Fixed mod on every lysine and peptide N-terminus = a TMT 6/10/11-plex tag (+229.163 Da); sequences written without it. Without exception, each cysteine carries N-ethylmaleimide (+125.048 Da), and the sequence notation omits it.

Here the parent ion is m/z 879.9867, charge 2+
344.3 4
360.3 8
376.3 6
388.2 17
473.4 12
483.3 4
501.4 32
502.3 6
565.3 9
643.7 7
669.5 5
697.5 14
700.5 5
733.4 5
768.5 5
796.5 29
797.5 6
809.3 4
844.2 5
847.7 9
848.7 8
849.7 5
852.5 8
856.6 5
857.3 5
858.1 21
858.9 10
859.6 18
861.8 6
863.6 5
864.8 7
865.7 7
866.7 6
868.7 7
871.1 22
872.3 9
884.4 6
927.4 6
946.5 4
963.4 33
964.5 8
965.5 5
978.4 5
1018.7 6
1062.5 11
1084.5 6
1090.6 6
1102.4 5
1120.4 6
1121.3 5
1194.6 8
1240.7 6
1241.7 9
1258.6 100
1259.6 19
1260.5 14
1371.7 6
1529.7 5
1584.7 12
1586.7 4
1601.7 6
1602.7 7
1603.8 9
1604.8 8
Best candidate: GTIPVVPTAEFQDR
Confidence in the match: confident
Runners-up: -
Modified residues: only the fixed ones
Molecular formula: C76[13C]4H128N19[15N]O24
Precursor mass error: +4.2 ppm
Backbone bonds with an ion: 6 of 13
Source protein: Glutamate dehydrogenase 1, mitochondrial (Glud1, P26443)
Position in protein: 483-496
Taxon: Mus musculus
Observed mass: 1757.959 Da
Termini: one end was not made by the enzyme
Order not shown by the fragments: G1-T2, P4-V5, P7-E10, F11-D13
Peak annotations: a2 (360.3); b2 (388.2); a3 (473.4); b3-H2O (483.3); b3 (501.4); b3 M+1 (502.3); y4 (565.3); a5 (669.5); b5 (697.5); a6 (768.5); b6 (796.5); b6 M+1 (797.5); p-H2O++ (871.1); y8-NH3 (946.5); y8 (963.4); y8 M+1 (964.5); y9 (1062.5); b10 (1194.6); y11-H2O (1240.7); y11 (1258.6); y11 M+1 (1259.6); y12 (1371.7); b13 (1584.7)

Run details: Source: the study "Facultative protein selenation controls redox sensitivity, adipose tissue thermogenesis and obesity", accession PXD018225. Species: Mus musculus. Proteins were proteolysed with trypsin. Fragmentation was carried out by CID, with LTQ Orbitrap Velos as the instrument. The fragment scans are low resolution (about ±0.5 m/z).